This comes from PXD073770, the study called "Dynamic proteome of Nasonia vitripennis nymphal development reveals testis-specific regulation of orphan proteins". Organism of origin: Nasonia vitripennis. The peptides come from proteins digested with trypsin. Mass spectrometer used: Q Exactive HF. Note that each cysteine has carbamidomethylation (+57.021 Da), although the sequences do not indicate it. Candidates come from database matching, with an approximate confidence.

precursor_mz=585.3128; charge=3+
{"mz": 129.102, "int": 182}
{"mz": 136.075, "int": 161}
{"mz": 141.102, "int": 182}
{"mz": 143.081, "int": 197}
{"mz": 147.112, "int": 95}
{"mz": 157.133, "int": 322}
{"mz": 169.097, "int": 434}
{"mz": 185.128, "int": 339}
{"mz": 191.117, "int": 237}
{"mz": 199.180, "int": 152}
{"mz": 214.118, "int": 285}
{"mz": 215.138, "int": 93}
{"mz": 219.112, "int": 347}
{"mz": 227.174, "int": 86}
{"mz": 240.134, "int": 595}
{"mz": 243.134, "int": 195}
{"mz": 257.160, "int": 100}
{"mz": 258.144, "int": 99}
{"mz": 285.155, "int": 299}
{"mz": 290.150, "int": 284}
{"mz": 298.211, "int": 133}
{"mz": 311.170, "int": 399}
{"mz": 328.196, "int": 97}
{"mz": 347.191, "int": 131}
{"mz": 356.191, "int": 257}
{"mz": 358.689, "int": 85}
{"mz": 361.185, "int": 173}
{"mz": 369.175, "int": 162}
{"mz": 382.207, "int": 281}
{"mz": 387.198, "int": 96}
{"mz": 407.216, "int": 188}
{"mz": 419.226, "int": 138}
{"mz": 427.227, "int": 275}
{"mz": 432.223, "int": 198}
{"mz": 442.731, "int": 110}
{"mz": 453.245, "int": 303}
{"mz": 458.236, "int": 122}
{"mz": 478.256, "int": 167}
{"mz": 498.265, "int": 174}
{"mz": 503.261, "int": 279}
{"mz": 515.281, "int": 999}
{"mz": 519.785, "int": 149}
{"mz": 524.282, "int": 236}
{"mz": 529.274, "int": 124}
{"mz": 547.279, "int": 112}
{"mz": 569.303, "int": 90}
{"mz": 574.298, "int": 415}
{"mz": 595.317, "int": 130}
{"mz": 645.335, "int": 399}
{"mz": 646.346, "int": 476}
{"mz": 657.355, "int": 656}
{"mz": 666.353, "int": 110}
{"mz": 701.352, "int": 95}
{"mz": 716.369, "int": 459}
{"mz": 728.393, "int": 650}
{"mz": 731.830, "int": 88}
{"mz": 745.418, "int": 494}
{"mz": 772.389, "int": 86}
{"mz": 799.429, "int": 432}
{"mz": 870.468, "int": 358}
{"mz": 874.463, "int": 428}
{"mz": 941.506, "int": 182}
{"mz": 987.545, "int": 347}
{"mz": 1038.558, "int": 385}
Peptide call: FAAAAAAAAPAAAAAAPAAEK, probability 99%
Intensity explained: 66%; Cleavages seen: 16 of 20; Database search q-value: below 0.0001; Protein: 60S acidic ribosomal protein P0 (100114285, A0A7M7QVV3); Position in protein: 275-295; Protein's organism: Nasonia vitripennis; Measured neutral mass: 1752.917 Da
Fragment assignments: [(515.281, "y5"), (657.355, "y7"), (728.393, "y8"), (240.134, "int. AAP"), (716.369, "b9"), (169.097, "int. AP"), (799.429, "y9"), (574.298, "b7"), (645.335, "b8"), (311.170, "int. AAAP"), (1038.558, "y12"), (870.468, "y10"), (219.112, "b2"), (453.245, "int. PAAAAA"), (285.155, "int. AAAA"), (214.118, "int. AAA"), (290.150, "b3"), (382.207, "int. PAAAA"), (503.261, "b6"), (427.227, "y10-NH3 2+"), (356.191, "y8-NH3 2+"), (191.117, "a2"), (432.223, "b5"), (143.081, "int. AA"), (141.102, "int. AP-CO"), (941.506, "y11"), (129.102, "y1-H2O"), (361.185, "b4"), (369.175, "int. PAAE"), (519.785, "y12 2+"), (347.191, "y3"), (258.144, "y5 2+"), (147.112, "y1")]